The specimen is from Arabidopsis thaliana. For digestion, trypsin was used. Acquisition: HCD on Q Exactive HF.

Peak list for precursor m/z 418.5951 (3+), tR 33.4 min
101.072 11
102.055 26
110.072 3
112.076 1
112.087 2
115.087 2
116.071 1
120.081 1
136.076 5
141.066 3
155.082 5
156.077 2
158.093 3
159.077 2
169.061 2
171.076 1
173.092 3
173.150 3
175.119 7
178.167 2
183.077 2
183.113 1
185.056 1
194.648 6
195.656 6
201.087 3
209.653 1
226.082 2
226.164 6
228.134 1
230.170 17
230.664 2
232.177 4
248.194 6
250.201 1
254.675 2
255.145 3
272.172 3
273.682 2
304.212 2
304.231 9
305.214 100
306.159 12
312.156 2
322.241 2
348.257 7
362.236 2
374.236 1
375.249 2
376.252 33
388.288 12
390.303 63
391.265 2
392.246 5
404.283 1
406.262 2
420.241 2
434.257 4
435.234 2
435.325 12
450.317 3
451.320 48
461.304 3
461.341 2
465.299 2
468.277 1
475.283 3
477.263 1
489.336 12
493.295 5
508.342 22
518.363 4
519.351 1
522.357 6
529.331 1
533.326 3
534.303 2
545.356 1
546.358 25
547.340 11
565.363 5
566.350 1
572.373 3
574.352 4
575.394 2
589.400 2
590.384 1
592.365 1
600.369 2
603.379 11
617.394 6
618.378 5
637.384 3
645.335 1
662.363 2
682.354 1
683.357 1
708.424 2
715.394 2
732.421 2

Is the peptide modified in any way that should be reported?
Yes - a TMTpro tag on the N-terminus and a TMTpro tag on K7.

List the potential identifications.
[TMTpro]-GLAGEAK[TMTpro]
P(correct): 0.90

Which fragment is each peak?
cleaved tag (305.21), y1 (451.32), imm. E (102.06), b3 (546.36), b4 (603.38), y2 (522.36), y1++ (226.16), a3 (518.36), b1 (362.24), y4 (708.42), b5 (732.42)

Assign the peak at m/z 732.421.
What appears at m/z 732.421 is b5, namely the first 5 residues (GLAGE), charge 1+.